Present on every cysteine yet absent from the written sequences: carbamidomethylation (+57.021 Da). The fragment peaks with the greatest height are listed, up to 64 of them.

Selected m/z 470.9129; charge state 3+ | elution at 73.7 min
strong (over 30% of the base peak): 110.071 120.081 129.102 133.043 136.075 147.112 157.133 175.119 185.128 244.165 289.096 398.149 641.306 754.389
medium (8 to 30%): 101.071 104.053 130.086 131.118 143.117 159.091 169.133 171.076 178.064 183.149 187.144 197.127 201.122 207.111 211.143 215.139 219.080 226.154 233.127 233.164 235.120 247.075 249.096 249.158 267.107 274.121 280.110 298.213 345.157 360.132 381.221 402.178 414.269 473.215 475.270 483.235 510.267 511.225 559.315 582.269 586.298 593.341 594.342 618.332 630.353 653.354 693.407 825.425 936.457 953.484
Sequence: LALCQALMEHPK [secure, 99%]
Molecular formula: C61H103N17O17S2
Monoisotopic mass: 1409.7159 Da
Precursor mass error: +0.7 ppm
Explained intensity: 52%
Bonds covered: 10 of 11
Observed mass: 1409.717 Da
Order not shown by the fragments: L1-A2
Annotation: 244.165 y2, 157.133 a2, 110.071 immonium H, 129.102 y1-H2O, 641.306 y5, 185.128 b2, 133.043 immonium C(cam), 398.149 internal MEH, 754.389 y6, 147.112 y1, 825.425 y7, 104.053 immonium M, 381.221 y3, 510.267 y4, 101.071 immonium Q, 360.132 internal CQA, 226.154 y2-H2O, 473.215 internal ALCQ, 936.457 y8-NH3, 953.484 y8, 130.086 y1-NH3, 298.213 b3, 402.178 internal LCQ, 345.157 internal ALC, 586.298 b5

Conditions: Multi-omics study (metagenomics, metatranscriptomics, metabolomics and metaproteomics) of fecal microbiomes from people with Parkinson's disease, people with idiopathic REM sleep behaviour disorder (a prodrome of Parkinson's disease) and healthy controls. These runs are label-free metaproteomics of stool samples, aimed at functional differences of the gut microbiome between the groups. Experimental condition: organism: human gut metagenome; material: feces. The proteins were cleaved with trypsin. Analysis was carried out on Q Exactive HF.